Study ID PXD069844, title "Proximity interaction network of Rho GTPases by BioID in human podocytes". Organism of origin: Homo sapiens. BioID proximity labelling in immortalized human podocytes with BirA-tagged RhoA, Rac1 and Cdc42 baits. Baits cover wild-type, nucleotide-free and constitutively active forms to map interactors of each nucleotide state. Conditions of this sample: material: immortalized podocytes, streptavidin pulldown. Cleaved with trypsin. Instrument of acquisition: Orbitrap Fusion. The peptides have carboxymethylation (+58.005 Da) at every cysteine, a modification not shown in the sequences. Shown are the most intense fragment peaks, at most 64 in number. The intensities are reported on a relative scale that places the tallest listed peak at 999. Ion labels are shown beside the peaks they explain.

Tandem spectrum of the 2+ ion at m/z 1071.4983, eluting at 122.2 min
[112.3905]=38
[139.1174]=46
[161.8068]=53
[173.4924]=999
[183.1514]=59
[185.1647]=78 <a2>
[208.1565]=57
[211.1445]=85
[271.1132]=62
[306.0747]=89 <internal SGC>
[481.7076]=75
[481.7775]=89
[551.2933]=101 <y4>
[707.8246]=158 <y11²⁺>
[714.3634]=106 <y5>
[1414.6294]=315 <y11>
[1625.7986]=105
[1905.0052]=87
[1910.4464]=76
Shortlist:
  IVSGCPLPEACELYYVNR (toss-up, 60%)
Neutral mass: 2140.982 Da